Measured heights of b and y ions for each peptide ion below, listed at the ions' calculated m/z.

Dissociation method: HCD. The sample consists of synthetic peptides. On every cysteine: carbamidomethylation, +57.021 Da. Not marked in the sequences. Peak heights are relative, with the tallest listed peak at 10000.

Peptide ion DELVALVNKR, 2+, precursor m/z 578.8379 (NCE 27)
  175.119 [555] <y1>
  245.077 [6113] <b2>
  350.727 [833] <y6(2+)>
  358.161 [7778] <b3>
  400.261 [2222] <y7(2+)>
  417.257 [1111] <y3>
  456.803 [3889] <y8(2+)>
  457.229 [1945] <b4>
  516.325 [2500] <y4>
  528.266 [1389] <b5>
  629.409 [3333] <y5>
  641.350 [555] <b6>
  700.446 [10000] <y6>
  799.515 [3889] <y7>
  912.599 [833] <y8>

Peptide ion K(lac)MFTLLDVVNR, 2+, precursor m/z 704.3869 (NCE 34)
  175.119 [10000] <y1>
  580.280 [4233] <b4>
  604.329 [978] <y10(2+)>
  693.364 [2808] <b5>
  806.448 [4131] <b6>
  921.475 [2607] <b7>
  1020.543 [905] <b8>

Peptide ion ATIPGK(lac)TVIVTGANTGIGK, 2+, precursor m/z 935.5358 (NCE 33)
  147.113 [2317] <y1>
  173.092 [1460] <b2>
  204.134 [2883] <y2>
  374.240 [2384] <y4>
  475.287 [2903] <y5>
  477.287 [7407] <b9(2+)>
  589.330 [3245] <y6>
  660.367 [1544] <y7>
  717.389 [4490] <y8>
  792.951 [2124] <y16(2+)>
  818.437 [9033] <y9>
  917.505 [10000] <y10>
  1030.589 [9902] <y11>
  1129.658 [4980] <y12>
  1230.705 [5503] <y13>
  1584.896 [2522] <y16>

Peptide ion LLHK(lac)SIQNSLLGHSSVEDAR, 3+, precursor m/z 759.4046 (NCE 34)
  175.119 [3792] <y1>
  227.175 [988] <b2>
  246.156 [10000] <y2>
  361.183 [539] <y3>
  364.234 [3496] <b3>
  450.712 [1799] <y8(2+)>
  479.223 [1135] <y9(2+)>
  503.788 [633] <b8(2+)>
  535.765 [513] <y10(2+)>
  547.304 [1205] <b9(2+)>
  564.350 [1282] <b4>
  589.294 [474] <y5>
  651.382 [744] <b5>
  676.326 [2120] <y6>
  692.844 [506] <y13(2+)>
  756.874 [637] <y14(2+)>
  763.358 [5166] <y7>
  764.466 [718] <b6>
  813.416 [366] <y15(2+)>
  856.932 [1312] <y16(2+)>
  892.525 [754] <b7>
  900.417 [1825] <y8>
  956.990 [1218] <y17(2+)>
  957.438 [4880] <y9>
  1006.568 [681] <b8>
  1025.519 [680] <y18(2+)>
  1070.522 [3750] <y10>
  1093.600 [1202] <b9>
  1183.607 [785] <y11>
  1206.684 [395] <b10>
  1270.639 [344] <y12>
  1376.790 [461] <b12>
  1384.682 [1224] <y13>

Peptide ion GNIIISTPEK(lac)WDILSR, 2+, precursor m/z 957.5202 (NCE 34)
  172.072 [6865] <b2>
  175.119 [2800] <y1>
  262.151 [1644] <y2>
  285.156 [10000] <b3>
  375.235 [1002] <y3>
  398.240 [1975] <b4>
  488.319 [4158] <y4>
  603.346 [637] <y5>
  789.425 [1360] <y6>
  989.541 [1599] <y7>
  1118.584 [519] <y8>
  1215.637 [8579] <y9>
  1316.684 [1786] <y10>
  1403.717 [6968] <y11>
  1516.801 [4443] <y12>
  1629.885 [608] <y13>

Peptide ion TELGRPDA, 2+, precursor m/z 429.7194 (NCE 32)
  231.098 [3201] <b2>
  302.135 [1400] <y3>
  515.257 [4399] <y5>
  557.304 [1100] <b5>
  628.341 [10000] <y6>
  757.384 [1200] <y7>

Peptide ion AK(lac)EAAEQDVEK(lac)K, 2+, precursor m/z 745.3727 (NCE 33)
  147.113 [1066] <y1>
  272.160 [10000] <b2>
  347.229 [4490] <y2>
  401.203 [6016] <b3>
  472.240 [1781] <b4>
  476.271 [2866] <y3>
  543.277 [644] <b5>
  575.340 [2407] <y4>
  672.320 [425] <b6>
  690.367 [1880] <y5>
  709.854 [150] <y11(2+)>
  818.425 [1924] <y6>
  915.405 [225] <b8>
  947.468 [3975] <y7>
  1018.505 [5850] <y8>
  1089.542 [7124] <y9>
  1218.585 [8789] <y10>

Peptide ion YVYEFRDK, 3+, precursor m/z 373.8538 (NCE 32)
  147.113 [3809] <y1>
  262.140 [952] <y2>
  263.139 [2380] <b2>
  283.158 [476] <y4(2+)>
  418.241 [952] <y3>
  429.211 [1904] <y6(2+)>
  565.309 [9048] <y4>
  694.352 [10000] <y5>
  857.415 [4761] <y6>
  858.414 [1904] <b6>

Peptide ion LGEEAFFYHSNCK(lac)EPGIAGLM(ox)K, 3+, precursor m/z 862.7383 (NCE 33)
  147.113 [2074] <y1>
  171.113 [4319] <b2>
  294.148 [2439] <y2>
  300.155 [2551] <b3>
  401.728 [2466] <y8(2+)>
  407.232 [380] <y3>
  429.198 [909] <b4>
  464.254 [2686] <y4>
  500.235 [826] <b5>
  535.291 [3589] <y5>
  648.375 [624] <y6>
  705.396 [1455] <y7>
  802.449 [10000] <y8>
  931.492 [1181] <y9>
  1131.608 [1986] <y10>

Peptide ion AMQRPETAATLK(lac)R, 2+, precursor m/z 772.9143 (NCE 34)
  175.119 [6064] <y1>
  203.085 [656] <b2>
  331.143 [850] <b3>
  375.235 [929] <y2>
  487.245 [3284] <b4>
  529.796 [815] <y9(2+)>
  713.340 [1309] <b6>
  731.441 [1097] <y6>
  832.489 [861] <y7>
  956.462 [1138] <b9>
  1057.510 [1768] <b10>
  1058.584 [10000] <y9>
  1170.594 [2292] <b11>
  1370.710 [2131] <b12>

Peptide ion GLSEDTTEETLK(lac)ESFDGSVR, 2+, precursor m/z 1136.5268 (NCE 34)
  171.113 [1152] <b2>
  175.119 [3093] <y1>
  258.145 [1227] <b3>
  274.187 [754] <y2>
  361.219 [588] <y3>
  387.187 [483] <b4>
  418.241 [10000] <y4>
  502.214 [278] <b5>
  533.268 [1418] <y5>
  603.262 [433] <b6>
  680.336 [1794] <y6>
  704.310 [499] <b7>
  767.368 [6440] <y7>
  833.352 [285] <b8>
  896.411 [7422] <y8>
  1096.527 [8193] <y9>
  1209.611 [4116] <y10>
  1310.659 [5835] <y11>
  1439.701 [3884] <y12>
  1568.744 [2939] <y13>
  1669.792 [2212] <y14>
  1770.839 [1030] <y15>
  1885.866 [587] <y16>

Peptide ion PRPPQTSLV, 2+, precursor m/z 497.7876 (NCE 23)
  118.086 [2500] <y1>
  231.170 [1250] <y2>
  254.161 [5000] <b2>
  339.190 [1875] <b6(2+)>
  382.706 [3125] <b7(2+)>
  439.248 [10000] <b8(2+)>
  576.325 [625] <b5>
  677.373 [6875] <b6>
  741.414 [5000] <y7>
  764.405 [3125] <b7>
  877.489 [4375] <b8>